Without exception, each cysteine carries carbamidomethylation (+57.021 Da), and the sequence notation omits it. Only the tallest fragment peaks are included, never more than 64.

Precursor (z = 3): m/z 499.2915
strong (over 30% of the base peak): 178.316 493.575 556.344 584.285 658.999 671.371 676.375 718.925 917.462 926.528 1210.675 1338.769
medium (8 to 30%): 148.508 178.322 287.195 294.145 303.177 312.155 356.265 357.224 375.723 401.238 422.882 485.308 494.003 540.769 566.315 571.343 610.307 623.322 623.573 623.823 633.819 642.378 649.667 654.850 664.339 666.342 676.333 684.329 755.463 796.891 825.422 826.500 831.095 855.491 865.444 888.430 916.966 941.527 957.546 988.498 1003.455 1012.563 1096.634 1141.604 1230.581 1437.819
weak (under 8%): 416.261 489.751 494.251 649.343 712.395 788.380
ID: KLPEADALAAVNKR
Confidence in the match: 0.99
Mods: none
Monoisotopic mass: 1494.8518 Da
Explained intensity: 38%
Observed mass: 1494.853 Da
Residues whose order the peaks leave open: L2-P3, A10-V11
Ions assigned: z2 at 287.195 | c3 at 356.265 | z3 at 401.238 | c4 at 485.308 | c5 at 556.344 | z5 at 571.343 | z6 at 642.378 | c6 at 671.371 | z13++ at 676.375 | z7 at 755.463 | z8 at 826.500 | c8 at 855.491 | c9 at 926.528 | z9 at 941.527 | y9 at 957.546 | z10 at 1012.563 | c11 at 1096.634 | z11 at 1141.604 | c12 at 1210.675 | c13 at 1338.769

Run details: Sample conditions: organism: Homo sapiens; method: Orbitrap Fusion Lumos, trypsin digest, EThcD. Protein digestion was performed with trypsin. Fragmentation was done with EThcD.